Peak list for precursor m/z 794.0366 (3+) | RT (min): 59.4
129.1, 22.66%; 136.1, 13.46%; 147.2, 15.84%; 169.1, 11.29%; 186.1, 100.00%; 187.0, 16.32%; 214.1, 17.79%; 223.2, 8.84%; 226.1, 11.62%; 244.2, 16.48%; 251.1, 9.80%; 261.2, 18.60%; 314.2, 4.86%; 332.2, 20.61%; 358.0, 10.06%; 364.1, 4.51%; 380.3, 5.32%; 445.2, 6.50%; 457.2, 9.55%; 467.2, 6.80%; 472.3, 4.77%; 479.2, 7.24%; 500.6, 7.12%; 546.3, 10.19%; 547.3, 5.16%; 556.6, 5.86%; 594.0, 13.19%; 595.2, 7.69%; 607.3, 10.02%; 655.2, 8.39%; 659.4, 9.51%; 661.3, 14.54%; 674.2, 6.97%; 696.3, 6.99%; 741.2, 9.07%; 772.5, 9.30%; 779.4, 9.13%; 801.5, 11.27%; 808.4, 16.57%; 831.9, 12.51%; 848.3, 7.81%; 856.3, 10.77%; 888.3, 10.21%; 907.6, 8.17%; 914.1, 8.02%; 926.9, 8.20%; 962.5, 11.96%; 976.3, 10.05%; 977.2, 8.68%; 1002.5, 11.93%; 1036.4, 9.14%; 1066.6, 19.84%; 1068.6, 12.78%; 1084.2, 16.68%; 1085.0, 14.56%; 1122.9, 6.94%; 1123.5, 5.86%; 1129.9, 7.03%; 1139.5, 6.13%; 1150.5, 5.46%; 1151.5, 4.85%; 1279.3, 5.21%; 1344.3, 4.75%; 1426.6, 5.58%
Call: NVNNEVHFFENNNFDTIANK 98%
Elemental formula: C104H150N30O35; Calculated monoisotopic mass: 2379.0880 Da; Precursor mass error: -0.0 ppm; Intensity explained: 44%; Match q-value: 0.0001; Precursor neutral mass: 2379.088 Da
Fragment assignments:
y1 147.2
y2 261.2
y3 332.2
y4 445.2
y4++ 223.2
y5 546.3
y6 661.3
y7 808.4
y9 1036.4
y10 1150.5
y12 1426.6
y14++ 856.3
y18++ 1084.2
b2 214.1
y1-H2O 129.1
y2-NH3 244.2
y3-H2O 314.2
a2 186.1
y10 isotope 1151.5

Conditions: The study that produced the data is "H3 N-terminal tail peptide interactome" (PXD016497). Sample organism: Xenopus laevis. The sample: material: egg extract; extract: biotinylated H3.3 N-terminal tail peptide pull-down, streptavidin beads. Protein cleavage by trypsin. The measurements used Orbitrap Fusion as the mass spectrometer and HCD for fragmentation. Expect fragment mass errors of up to 0.5 m/z.